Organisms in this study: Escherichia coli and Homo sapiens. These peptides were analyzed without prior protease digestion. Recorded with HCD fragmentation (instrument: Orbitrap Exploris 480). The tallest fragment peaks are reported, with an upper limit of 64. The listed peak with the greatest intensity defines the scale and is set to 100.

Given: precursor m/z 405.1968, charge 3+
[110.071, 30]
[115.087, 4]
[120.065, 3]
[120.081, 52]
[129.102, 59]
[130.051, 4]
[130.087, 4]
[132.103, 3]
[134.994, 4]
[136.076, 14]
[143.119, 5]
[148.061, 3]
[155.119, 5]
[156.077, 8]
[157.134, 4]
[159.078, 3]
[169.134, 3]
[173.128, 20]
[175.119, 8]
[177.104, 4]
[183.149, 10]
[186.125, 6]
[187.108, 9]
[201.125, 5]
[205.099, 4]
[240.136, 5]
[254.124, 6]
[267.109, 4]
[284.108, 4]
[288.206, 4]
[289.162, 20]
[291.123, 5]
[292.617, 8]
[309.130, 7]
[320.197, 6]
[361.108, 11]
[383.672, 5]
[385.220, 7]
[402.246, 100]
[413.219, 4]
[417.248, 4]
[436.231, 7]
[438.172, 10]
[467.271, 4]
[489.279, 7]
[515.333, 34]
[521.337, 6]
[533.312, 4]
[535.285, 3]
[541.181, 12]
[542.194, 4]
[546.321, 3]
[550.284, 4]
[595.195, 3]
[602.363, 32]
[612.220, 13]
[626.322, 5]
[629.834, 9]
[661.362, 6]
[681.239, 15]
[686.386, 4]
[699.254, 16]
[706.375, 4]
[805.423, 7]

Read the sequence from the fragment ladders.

The 3+ precursor ion, m/z 405.1968, has neutral mass 1212.569 Da.

Beginning at water plus a proton (19.018), read the y ions from the C-terminus:
y1 132.103: +113.085 = L/I
y2 288.206: +156.103 = R
y3 402.246: +114.040 = N
y4 515.333: +113.087 = L/I
y5 602.363: +87.030 = S
Subtracting the last y ion from MH+: 611.21 = an open gap

b ions read from the N-terminal end; the starting point is a proton (1.007):
b ion 309.130: +308.123 = an open gap
b ion 438.172: +129.042 = E
b ion 541.181: +103.009 = C
b ion 612.220: +71.039 = A
b ion 699.254: +87.034 = S

Partial sequence: [308.123 Da]ECASLNRL. L stands for leucine or isoleucine, which have the same mass.

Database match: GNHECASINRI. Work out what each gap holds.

GNH weighs 308.123, for the gap of 308.123.
Peptide mass: 1212.567 Da (calculated).

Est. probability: 0.99
Peak identities: 402.246 y3; 515.333 y4; 602.363 y5; 110.071 Imm-H; 173.128 int(SI-CO); 699.254 b7; 681.239 b7-H2O; 612.220 b6; 541.181 b5; 438.172 b4; 385.220 y3-NH3; 309.130 b3; 201.125 int(SI); 291.123 b3-H2O; 288.206 y2; 267.109 int(HE); 159.078 int(AS); 132.103 y1; 595.195 b6-NH3